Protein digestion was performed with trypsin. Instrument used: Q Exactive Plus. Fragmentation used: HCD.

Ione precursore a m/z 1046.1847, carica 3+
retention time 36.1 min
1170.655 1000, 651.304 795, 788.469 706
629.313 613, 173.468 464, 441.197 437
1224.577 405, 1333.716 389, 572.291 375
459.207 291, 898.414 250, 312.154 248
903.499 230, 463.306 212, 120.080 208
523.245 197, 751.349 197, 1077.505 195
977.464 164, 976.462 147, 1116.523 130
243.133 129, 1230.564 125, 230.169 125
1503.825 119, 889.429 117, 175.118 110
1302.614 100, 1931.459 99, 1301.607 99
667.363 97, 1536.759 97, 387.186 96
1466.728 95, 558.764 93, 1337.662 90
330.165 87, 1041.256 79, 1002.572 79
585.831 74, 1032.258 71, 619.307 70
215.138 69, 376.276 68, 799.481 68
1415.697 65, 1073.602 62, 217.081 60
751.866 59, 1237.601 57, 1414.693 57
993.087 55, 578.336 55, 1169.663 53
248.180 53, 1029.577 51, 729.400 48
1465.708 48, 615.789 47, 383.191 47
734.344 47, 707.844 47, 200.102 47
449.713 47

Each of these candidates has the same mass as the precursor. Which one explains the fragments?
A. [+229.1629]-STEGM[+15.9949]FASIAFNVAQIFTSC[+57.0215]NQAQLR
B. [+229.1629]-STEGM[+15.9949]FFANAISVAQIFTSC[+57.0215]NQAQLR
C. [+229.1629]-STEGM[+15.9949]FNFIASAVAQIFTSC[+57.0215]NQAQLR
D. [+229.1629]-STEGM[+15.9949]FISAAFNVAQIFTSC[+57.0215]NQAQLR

The peptide is [+229.1629]-STEGM[+15.9949]FFANAISVAQIFTSC[+57.0215]NQAQLR (B).

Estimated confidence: firm, 99%
Peaks accounted for: 175.118 -> y1 | 729.400 -> y6 | 889.429 -> y7 | 976.462 -> y8 | 1077.505 -> y9 | 1224.577 -> y10 | 1337.662 -> y11 | 1465.708 -> y12 | 1536.759 -> y13 | 751.349 -> b5 | 898.414 -> b6 | 1116.523 -> b8 | 1230.564 -> b9 | 1301.607 -> b10 | 1414.693 -> b11 | 1237.601 -> b10-CH4SO | 120.080 -> imm(F) | 230.169 -> tag ion | 977.464 -> y8 iso1 | 1302.614 -> b10 iso1 | 1415.697 -> b11 iso1